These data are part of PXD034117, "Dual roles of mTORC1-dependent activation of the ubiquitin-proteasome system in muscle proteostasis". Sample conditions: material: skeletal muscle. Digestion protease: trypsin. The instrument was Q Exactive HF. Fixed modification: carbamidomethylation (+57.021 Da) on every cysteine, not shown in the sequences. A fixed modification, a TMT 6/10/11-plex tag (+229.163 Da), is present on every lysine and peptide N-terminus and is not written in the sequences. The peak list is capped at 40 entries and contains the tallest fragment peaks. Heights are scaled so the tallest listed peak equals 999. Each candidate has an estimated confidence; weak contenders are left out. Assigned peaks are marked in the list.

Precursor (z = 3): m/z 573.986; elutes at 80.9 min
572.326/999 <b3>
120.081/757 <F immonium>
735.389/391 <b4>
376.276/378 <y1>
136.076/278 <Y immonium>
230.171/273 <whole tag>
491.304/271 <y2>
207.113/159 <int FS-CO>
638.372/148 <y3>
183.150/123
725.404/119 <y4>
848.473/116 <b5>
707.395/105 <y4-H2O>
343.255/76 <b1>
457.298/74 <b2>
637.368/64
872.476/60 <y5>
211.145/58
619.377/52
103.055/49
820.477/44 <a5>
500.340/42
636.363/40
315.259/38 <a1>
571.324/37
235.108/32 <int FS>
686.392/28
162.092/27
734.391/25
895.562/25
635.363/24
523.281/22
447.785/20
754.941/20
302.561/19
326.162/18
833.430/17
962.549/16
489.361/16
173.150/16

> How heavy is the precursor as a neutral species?
Using (m/z − 1.00728) × 3, the mass is 1718.936 Da.

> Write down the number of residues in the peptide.
10 residues in total.

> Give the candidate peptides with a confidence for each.
- LNDYIFSFDK, 99%

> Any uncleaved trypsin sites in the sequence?
It has none.

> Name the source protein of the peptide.
Arginine--tRNA ligase, cytoplasmic (Rars1, Q9D0I9), residues 513 to 522.

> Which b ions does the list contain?
b1, b2, b3, b4 and b5.